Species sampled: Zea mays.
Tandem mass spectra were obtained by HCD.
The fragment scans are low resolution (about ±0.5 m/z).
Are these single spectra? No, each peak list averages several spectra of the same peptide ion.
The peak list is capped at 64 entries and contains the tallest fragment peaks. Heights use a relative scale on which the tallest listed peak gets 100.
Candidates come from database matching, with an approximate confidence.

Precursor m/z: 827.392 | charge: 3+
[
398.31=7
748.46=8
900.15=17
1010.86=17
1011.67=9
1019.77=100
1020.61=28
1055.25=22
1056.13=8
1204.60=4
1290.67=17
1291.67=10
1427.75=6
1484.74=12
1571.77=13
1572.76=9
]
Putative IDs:
  SAAAAAPAAGGISGHSNYTVGDFMTR - 90%
Molecular formula: C105H162N32O36S
Bond coverage: 7 of 25
Explained peaks: 900.15 = y17^2, 1010.86 = y20-18^2 or y20-17^2, 1019.77 = y20^2, 1055.25 = y21^2, 1290.67 = y11, 1291.67 = y11 13C, 1427.75 = y12, 1484.74 = y13, 1571.77 = y14, 1572.76 = y14 13C